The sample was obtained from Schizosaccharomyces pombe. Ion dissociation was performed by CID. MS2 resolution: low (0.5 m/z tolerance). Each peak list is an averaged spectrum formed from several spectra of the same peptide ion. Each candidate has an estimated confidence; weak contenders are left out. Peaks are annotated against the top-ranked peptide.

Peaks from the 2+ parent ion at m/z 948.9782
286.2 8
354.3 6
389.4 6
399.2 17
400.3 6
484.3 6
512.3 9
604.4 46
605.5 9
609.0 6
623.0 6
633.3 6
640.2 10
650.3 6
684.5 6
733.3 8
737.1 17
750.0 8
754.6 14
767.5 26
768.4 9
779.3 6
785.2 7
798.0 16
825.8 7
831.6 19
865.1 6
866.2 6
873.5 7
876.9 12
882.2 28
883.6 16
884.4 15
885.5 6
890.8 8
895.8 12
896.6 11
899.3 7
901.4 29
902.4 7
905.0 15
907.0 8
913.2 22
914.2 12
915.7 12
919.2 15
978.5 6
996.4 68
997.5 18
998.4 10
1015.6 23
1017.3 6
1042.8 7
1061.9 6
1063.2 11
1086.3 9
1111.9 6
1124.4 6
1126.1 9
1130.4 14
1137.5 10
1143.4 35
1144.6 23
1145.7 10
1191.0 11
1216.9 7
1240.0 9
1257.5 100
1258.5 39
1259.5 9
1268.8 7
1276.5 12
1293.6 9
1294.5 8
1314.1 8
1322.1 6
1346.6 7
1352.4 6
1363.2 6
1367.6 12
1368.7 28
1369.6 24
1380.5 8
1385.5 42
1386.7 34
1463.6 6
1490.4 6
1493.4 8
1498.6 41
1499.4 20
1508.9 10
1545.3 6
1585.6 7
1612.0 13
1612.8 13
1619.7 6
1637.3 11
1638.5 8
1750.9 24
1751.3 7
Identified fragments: {"389.4": "y3", "604.4": "y5", "767.5": "y6", "882.2": "y7", "996.4": "y8", "1143.4": "y9", "1257.5": "y10", "1385.5": "y11", "1498.6": "y12", "750.0": "y12++", "899.3": "y14++", "286.2": "b2", "399.2": "b3", "512.3": "b4", "640.2": "b5", "754.6": "b6", "901.4": "b7", "1015.6": "b8", "1130.4": "b9", "1293.6": "b10", "1380.5": "b11", "1508.9": "b12", "1750.9": "b14", "978.5": "y8-H2O", "1367.6": "y11-H2O", "1276.5": "b10-NH3", "1619.7": "b13-H2O", "484.3": "a4", "873.5": "a7", "400.3": "b3 M+1", "605.5": "y5 M+1", "768.4": "y6 M+1", "902.4": "b7 M+1", "1144.6": "y9 M+1", "1258.5": "y10 M+1", "1294.5": "b10 M+1", "1386.7": "y11 M+1", "1499.4": "y12 M+1"}
ID: VWILQNFNDYSQELK
Confidence: very high
Modifications: none; Formula: C88H129N21O26; Monoisotopic mass: 1895.9418 Da; Matched intensity: 56%; Bonds covered: 13 of 14; Protein match: Protein farnesyltransferase/geranylgeranyltransferase type-1 subunit alpha (cwp1, O60052); Location: 152-166; Residues the ladder does not order: E13-L14